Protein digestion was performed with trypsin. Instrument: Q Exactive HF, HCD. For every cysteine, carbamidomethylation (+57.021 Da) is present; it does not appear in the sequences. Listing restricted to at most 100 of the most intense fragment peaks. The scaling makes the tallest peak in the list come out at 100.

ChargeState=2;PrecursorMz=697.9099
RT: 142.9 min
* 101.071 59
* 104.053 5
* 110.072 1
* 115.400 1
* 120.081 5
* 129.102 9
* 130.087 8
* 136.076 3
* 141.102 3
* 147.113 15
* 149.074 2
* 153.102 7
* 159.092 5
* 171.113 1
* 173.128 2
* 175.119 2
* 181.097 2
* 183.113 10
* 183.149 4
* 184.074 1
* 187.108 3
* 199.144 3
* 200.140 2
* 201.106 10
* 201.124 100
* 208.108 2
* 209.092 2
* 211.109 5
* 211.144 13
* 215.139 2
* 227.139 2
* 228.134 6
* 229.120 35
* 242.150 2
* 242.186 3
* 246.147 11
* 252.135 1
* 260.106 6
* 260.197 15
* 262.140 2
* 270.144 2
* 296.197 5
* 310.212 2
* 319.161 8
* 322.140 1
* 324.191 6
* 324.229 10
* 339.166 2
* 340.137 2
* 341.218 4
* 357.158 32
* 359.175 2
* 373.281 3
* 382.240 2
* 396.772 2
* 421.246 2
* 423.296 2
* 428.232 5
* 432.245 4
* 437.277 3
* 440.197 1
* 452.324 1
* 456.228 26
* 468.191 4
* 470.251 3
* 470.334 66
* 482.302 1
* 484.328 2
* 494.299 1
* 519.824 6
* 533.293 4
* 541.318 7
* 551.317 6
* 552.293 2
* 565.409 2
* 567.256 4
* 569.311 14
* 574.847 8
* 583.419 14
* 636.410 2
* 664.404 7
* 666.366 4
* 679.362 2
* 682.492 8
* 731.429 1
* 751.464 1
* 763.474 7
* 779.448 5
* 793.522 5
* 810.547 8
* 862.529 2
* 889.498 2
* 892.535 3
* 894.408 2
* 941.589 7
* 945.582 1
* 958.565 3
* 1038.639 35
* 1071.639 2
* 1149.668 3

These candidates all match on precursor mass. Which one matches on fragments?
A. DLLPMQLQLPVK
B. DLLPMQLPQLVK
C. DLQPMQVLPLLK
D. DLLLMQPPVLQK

C (DLQPMQVLPLLK). b and y ions matched to peaks: 2 for A, 2 for B, 11 for C and 3 for D.

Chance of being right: 99%
Assigned peaks:
mz,ion
101.071,immonium Q
104.053,immonium M
129.102,y1-18
130.087,y1-17
147.113,y1
183.149,int LP-28
200.140,int QV-28
201.124,a2
211.109,b2-18
211.144,int LP
228.134,int QV
229.120,b2
242.150,int LQ
242.186,y2-18
260.106,int MQ
260.197,y2
310.212,int VLP
324.229,int LPL
339.166,b3-18
341.218,int QVL
357.158,int QPM
359.175,int MQV
373.281,y3
423.296,int VLPL
452.324,y4-18
456.228,int PMQV
470.334,y4
519.824,y9^2
567.256,b5-18
569.311,int PMQVL
583.419,y5
666.366,int PMQVLP
682.492,y6
793.522,y7-17
810.547,y7
941.589,y8
1038.639,y9
1149.668,y10-17